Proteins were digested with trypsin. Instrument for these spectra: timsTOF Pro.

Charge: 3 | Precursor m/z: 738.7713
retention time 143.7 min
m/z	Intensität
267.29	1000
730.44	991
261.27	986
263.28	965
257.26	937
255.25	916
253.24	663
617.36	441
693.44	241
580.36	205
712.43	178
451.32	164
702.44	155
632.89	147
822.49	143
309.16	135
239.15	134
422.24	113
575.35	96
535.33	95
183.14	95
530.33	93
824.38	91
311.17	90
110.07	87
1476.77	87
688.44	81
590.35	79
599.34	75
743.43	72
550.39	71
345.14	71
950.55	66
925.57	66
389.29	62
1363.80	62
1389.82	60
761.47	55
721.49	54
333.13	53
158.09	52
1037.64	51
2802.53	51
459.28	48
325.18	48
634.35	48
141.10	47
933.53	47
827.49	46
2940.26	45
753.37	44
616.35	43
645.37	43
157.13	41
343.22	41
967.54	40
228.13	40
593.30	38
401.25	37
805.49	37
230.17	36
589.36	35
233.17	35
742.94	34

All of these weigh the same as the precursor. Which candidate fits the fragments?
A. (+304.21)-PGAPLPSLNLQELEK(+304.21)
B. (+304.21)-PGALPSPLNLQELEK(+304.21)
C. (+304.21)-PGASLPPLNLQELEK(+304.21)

(+304.21)-PGASLPPLNLQELEK(+304.21), option C.

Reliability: confident
Explained peaks: 325.18 (internal PLN), 422.24 (internal PPLN), 451.32 (y1), 459.28 (b2), 530.33 (b3), 535.33 (internal PPLNL), 580.36 (y2), 589.36 (a4), 599.34 (b4-H2O), 617.36 (b4), 693.44 (y3), 702.44 (a5), 712.43 (b5-H2O), 730.44 (b5), 742.94 (y10^2+), 822.49 (y4), 827.49 (b6), 933.53 (y5-NH3), 950.55 (y5), 1037.64 (b8)